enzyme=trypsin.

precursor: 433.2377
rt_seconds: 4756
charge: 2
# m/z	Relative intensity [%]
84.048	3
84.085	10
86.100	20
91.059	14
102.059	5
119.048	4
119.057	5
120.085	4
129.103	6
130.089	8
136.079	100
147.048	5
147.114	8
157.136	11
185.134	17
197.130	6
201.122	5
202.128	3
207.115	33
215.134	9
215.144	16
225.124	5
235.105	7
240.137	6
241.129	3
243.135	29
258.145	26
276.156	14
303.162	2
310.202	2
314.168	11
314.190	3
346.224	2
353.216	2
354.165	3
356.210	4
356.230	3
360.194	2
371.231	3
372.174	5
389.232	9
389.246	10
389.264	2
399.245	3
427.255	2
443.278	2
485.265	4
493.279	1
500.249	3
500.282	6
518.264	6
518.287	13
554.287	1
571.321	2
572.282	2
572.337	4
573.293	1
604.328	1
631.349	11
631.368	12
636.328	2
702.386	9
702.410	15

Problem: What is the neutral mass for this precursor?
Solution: A neutral mass of 864.461 Da follows from (m/z − 1.00728) × 2.

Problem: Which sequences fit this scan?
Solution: YAIEIEK [99%]

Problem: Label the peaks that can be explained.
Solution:
y1-H2O: 129.103
y1-NH3: 130.089
imm. Y: 136.079
y1: 147.114
a2: 207.115
b2: 235.105
y2-H2O: 258.145
y2: 276.156
y3-H2O: 371.231
y3: 389.246
int. AIEI: 427.255
int. IEIE: 485.265
y4-H2O: 500.282
y4: 518.287
y5: 631.368
y6: 702.410

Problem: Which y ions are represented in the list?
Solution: y1, y2, y3, y4, y5 and y6.

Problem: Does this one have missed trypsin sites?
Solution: No.